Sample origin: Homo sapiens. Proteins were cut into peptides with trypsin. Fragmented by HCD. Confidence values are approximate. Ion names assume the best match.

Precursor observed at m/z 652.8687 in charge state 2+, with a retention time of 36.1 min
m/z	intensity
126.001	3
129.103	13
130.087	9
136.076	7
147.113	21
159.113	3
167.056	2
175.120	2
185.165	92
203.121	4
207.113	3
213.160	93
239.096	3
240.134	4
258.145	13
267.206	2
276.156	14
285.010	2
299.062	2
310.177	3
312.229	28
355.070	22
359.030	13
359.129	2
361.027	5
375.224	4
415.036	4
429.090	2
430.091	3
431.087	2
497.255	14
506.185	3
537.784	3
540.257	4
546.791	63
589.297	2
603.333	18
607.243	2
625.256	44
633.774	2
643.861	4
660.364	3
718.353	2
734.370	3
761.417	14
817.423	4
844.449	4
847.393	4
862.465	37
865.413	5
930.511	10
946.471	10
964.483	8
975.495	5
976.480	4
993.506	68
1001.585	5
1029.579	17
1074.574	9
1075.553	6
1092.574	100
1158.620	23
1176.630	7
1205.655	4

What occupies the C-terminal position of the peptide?
Lysine (K)

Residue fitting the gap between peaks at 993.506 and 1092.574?
A difference of 99.068 is observed; it matches valine (V), residue mass 99.068.

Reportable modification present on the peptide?
Nope.

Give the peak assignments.
147.11,y1 +K
276.16,y2 +E
375.22,y3 +V
660.36,y5 +RE
761.42,y6 +T
862.47,y7 +T
993.51,y8 +M
497.26,y8^2+
1092.57,y9 +V
546.79,y9^2+
1205.66,y10 +I
603.33,y10^2+
213.16,b2 +VI
312.23,b3 +V
930.51,b8
1029.58,b9 +V
1158.62,b10 +E
129.10,y1-H2O
130.09,y1-NH3
258.15,y2-H2O
844.45,y7-H2O
975.50,y8-H2O
976.48,y8-NH3
1075.55,y9-NH3
537.78,y9-H2O^2+
185.17,a2
1001.59,a9
643.86,precursor-H2O^2+

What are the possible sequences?
* VIVMTTREVEK - secure

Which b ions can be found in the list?
b2, b3, b8, b9 and b10.

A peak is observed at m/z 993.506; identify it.
m/z 993.506 corresponds to y8, i.e. the last 8 residues (MTTREVEK), charge 1+.